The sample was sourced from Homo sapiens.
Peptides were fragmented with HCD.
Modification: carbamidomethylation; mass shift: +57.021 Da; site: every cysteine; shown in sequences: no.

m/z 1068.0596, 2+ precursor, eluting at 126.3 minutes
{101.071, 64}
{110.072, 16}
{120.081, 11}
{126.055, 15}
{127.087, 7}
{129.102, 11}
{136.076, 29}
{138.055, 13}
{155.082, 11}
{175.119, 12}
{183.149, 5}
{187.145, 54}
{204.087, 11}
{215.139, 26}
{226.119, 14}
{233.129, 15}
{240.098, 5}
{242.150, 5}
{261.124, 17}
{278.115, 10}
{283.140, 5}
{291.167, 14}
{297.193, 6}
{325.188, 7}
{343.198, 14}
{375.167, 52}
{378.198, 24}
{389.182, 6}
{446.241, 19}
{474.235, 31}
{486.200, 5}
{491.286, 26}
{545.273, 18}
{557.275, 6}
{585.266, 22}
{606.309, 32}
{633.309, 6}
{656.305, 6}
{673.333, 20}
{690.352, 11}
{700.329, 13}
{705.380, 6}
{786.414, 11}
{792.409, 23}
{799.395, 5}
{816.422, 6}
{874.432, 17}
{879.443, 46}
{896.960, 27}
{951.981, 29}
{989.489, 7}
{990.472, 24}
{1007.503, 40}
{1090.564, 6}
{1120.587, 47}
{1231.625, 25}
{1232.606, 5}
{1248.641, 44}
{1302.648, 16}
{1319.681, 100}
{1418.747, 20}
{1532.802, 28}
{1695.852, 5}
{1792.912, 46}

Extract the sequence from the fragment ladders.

The precursor ion at m/z 1068.0596 carries charge 2+, so its neutral mass is 2134.105 Da.

y ladder as read from the C-terminus, with water plus a proton (19.018) as the base:
y(n) 291.167: +272.149 = an unresolved gap
y(n) 378.198: +87.031 = S
y(n) 491.286: +113.088 = L/I
y(n) 606.309: +115.023 = D
y(n) 705.380: +99.071 = V
y(n) 792.409: +87.029 = S
y(n) 879.443: +87.034 = S
y(n) 1007.503: +128.060 = Q
y(n) 1120.587: +113.084 = L/I
y(n) 1248.641: +128.054 = Q
y(n) 1319.681: +71.040 = A
y(n) 1418.747: +99.066 = V
y(n) 1532.802: +114.055 = N
y(n) 1695.852: +163.050 = Y
y(n) 1792.912: +97.060 = P
From the end of the y ladder to the whole peptide (MH+): 342.20 = a gap that may be R + W (this step gives no order)

Take a proton (1.007) as the start and read the b series from the N-terminus:
b2 215.139: +214.132 = a gap that may be L/I + T (this step gives no order)
b3 343.198: +128.059 = Q
b(n) 816.422: +473.224 = an unresolved gap

Combined: [214.132 Da]QPYNVAQLQSSVDLS[272.149 Da]. These steps give only the mass of each gap. Read L as L or I.

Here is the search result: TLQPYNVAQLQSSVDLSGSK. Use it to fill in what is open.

TL accounts for the 214.132 gap (calc. 214.132).
GSK accounts for the 272.149 gap (calc. 272.148).
Its calculated mass is 2134.091 Da, and the precursor gives 2134.105.

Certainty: 99%
Marked peaks: 101.071 (immonium Q); 129.102 (y1-18); 136.076 (immonium Y); 187.145 (a2); 215.139 (b2); 226.119 (int. QP); 233.129 (int. PY-28); 242.150 (int. LQ); 261.124 (int. PY); 278.115 (int. YN); 291.167 (y3); 325.188 (b3-18); 343.198 (b3); 375.167 (int. PYN); 378.198 (y4); 389.182 (int. QPY); 474.235 (int. PYNV); 491.286 (y5); 545.273 (int. PYNVA); 606.309 (y6); 673.333 (int. PYNVAQ); 700.329 (b6-17); 705.380 (y7); 792.409 (y8); 799.395 (b7-17); 816.422 (b7); 879.443 (y9); 896.960 (y17^2); 951.981 (y18-18^2); 989.489 (y10-18); 990.472 (y10-17); 1007.503 (y10); 1120.587 (y11); 1231.625 (y12-17); 1248.641 (y12); 1302.648 (y13-17); 1319.681 (y13); 1418.747 (y14); 1532.802 (y15); 1695.852 (y16); 1792.912 (y17)